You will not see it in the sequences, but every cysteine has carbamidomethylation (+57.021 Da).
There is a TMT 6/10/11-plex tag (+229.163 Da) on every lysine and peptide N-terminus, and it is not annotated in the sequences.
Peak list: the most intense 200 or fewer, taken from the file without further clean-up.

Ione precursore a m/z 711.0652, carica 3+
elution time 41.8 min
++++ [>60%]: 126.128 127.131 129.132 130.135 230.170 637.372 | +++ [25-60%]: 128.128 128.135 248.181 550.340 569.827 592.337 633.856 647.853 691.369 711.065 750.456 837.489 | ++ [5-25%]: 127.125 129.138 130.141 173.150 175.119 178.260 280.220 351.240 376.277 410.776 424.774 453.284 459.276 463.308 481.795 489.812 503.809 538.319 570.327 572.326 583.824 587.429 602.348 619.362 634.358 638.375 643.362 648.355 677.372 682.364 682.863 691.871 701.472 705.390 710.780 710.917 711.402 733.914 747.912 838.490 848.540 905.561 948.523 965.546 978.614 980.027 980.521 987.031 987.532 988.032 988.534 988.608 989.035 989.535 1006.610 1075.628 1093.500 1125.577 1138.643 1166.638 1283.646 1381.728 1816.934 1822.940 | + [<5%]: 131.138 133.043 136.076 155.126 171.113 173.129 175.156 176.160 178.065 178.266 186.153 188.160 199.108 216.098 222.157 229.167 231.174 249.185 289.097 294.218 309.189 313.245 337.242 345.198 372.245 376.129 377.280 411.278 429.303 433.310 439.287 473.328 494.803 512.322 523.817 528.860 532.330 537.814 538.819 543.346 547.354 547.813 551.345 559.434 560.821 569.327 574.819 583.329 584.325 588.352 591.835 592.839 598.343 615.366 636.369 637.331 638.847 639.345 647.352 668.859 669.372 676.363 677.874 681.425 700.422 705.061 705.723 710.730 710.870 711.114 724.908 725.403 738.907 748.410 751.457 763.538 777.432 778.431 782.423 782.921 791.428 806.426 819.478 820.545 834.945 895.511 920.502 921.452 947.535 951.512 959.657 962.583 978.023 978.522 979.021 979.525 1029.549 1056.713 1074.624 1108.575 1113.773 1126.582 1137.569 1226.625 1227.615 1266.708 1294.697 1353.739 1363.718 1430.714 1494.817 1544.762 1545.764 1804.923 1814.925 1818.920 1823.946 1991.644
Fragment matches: y1 +K = 376.277 | y2 +S = 463.308 | y3 +S = 550.340 | y4 +S = 637.372 | y5 +L = 750.456 | y6 +S = 837.489 | y7 +Q = 965.546 | y8 +C = 1125.577 | y9 +T = 1226.625 | y10 +G = 1283.646 | y11 +F = 1430.714 | y12 +N = 1544.762 | b1 +K = 587.429 | b1^2 = 294.218 | b2 +N = 701.472 | b2^2 = 351.240 | b3 +F = 848.540 | b3^2 = 424.774 | b4 +G = 905.561 | b4^2 = 453.284 | b5 +T = 1006.610 | b5^2 = 503.809 | b6 +C = 1166.638 | b6^2 = 583.824 | b7 +Q = 1294.697 | b7^2 = 647.853 | b8 +S = 1381.728 | b8^2 = 691.369 | b9 +L = 1494.817 | b9^2 = 747.912 | b10^2 +S = 791.428 | b11^2 +S = 834.945 | y3-H2O = 532.330 | y4-H2O = 619.362 | y6-H2O = 819.478 | y7-H2O = 947.535 | y7-NH3 = 948.523 | b5-H2O = 988.608 | b5-H2O^2 = 494.803 | b6-H2O^2 = 574.819 | b7-H2O^2 = 638.847 | b8-H2O = 1363.718 | b8-H2O^2 = 682.364 | b9-H2O^2 = 738.907 | b10-H2O^2 = 782.423 | a1 = 559.434 | a3 = 820.545 | a5 = 978.614 | a6 = 1138.643 | a7 = 1266.708 | a8 = 1353.739 | parent-H2O^3 = 705.061 | parent-NH3^3 = 705.390 | parent^3 = 711.065 | internal QS = 216.098 | internal CQ = 289.097 | internal CQS = 376.129 | immonium C(cam) = 133.043 | whole tag = 230.170 | reporter ion = 126.128 | reporter ion = 127.125 | reporter ion = 127.131 | reporter ion = 128.128 | reporter ion = 128.135 | reporter ion = 129.132 | reporter ion = 129.138 | reporter ion = 130.135 | reporter ion = 130.141 | reporter ion = 131.138 | whole tag+i = 231.174 | y1+i = 377.280 | y3+i = 551.345 | b6^2+i = 584.325 | y4+i = 638.375 | b7-H2O^2+i = 639.345 | b7^2+i = 648.355 | b8-H2O^2+i = 682.863 | b8^2+i = 691.871 | parent-NH3^3+i = 705.723 | parent^3+i = 711.402 | b9^2+i = 748.410 | y5+i = 751.457 | b10-H2O^2+i = 782.921 | y6+i = 838.490 | y8+i = 1126.582 | y12+i = 1545.764
Assignment: KNFGTCQSLSSSK
Estimated confidence: confident
Could also be: nothing close
PTMs: only the fixed ones
Molecular formula: C83[13C]12H158N21[15N]3O28S
Calculated mass: 2130.1712 Da
Precursor error: +1.2 ppm
Bond coverage: 12 of 12
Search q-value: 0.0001
Observed mass: 2130.174 Da
Residues the ladder does not order: none

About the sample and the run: Sample organism: Cricetulus griseus. The sample: tmt channels: CHO-K1-IgG cells, CHL-YN-IgG cells, lung tissue (triplicates); fraction: 24. The digesting enzyme was trypsin. Spectra were acquired by HCD fragmentation; the instrument was Orbitrap Fusion Lumos.